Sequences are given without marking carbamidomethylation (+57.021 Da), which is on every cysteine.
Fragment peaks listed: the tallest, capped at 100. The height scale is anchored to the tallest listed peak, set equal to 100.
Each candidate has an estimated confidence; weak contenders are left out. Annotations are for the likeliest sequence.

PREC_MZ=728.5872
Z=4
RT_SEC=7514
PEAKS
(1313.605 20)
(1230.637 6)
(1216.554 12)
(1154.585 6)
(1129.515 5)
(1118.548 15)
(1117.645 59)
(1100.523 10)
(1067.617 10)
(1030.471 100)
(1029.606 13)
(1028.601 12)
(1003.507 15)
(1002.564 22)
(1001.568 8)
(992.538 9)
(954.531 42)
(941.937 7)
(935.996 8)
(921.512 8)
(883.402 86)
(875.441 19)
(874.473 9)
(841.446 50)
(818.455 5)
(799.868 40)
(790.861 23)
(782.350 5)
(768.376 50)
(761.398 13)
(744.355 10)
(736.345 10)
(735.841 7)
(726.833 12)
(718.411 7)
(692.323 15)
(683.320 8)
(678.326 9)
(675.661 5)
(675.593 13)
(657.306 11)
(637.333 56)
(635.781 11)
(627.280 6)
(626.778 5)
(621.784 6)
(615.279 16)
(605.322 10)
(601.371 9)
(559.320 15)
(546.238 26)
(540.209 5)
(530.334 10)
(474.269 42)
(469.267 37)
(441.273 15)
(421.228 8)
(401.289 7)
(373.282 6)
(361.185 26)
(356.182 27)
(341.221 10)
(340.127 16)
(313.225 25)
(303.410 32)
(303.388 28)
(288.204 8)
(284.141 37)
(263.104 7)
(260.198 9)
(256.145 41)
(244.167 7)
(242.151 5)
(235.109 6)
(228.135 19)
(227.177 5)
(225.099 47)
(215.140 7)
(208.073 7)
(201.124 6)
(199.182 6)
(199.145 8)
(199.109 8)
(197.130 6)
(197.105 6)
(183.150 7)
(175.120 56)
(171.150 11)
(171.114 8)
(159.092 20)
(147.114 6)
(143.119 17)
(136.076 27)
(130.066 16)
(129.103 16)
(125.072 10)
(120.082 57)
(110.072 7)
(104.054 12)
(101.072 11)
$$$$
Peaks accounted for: y1 +R (175.120); y3 +AD (361.185); y4 +L (474.269); y5 +Y (637.333); y6 +M (768.376); y7 +D (883.402); y8 +F (1030.471); y9 +W (1216.554); y10 +P (1313.605); y10 2+ (657.306); b2 +SH (225.099); b3 +D (340.127); b5 +AE (540.209); b7 +NK (782.350); b11 2+ (635.781); b12 2+ +I (692.323); b13 2+ +S (735.841); b14 2+ +Q (799.868); b11-H2O 2+ (626.778); b12-H2O 2+ (683.320); b13-H2O 2+ (726.833); b14-H2O 2+ (790.861); a2 (197.105); internal IS (201.124); internal FD-CO (235.109); internal PW-CO (256.145); internal FD (263.104); internal PW (284.141); internal PWFD (546.238); Imm-Q (101.072); Imm-M (104.054); Imm-H (110.072); Imm-F (120.082); Imm-Y (136.076); Imm-W (159.092); b11-H2O 2+ iso1 (627.280); b13 2+ iso1 (736.345)
Top hit: SHDAENKHTSYISQPWFDMYLADR 0.99
Modifications: none
Calculated monoisotopic mass: 2910.3031 Da
Intensity explained: 52%
Protein: Carnitine palmitoyltransferase 2 (CPT2, Q9VZW7)
Location: 97-120
Protein's organism: Drosophila melanogaster
Stretches of unproven order: S1-H2, A4-E5, N6-K7, H8-Y11, A22-D23

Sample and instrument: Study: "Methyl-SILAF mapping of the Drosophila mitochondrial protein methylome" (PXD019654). The sample comes from Drosophila melanogaster. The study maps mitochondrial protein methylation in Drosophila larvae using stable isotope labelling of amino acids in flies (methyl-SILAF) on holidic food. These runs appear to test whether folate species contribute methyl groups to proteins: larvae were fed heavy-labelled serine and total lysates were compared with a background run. Larvae grown on holidic food with light or isotope-labelled serine; total larval proteins reduced, alkylated, trypsin-digested, desalted on C18; LC-MS/MS on Q Exactive HF. Peptides were produced with trypsin as the protease. Fragmented by HCD.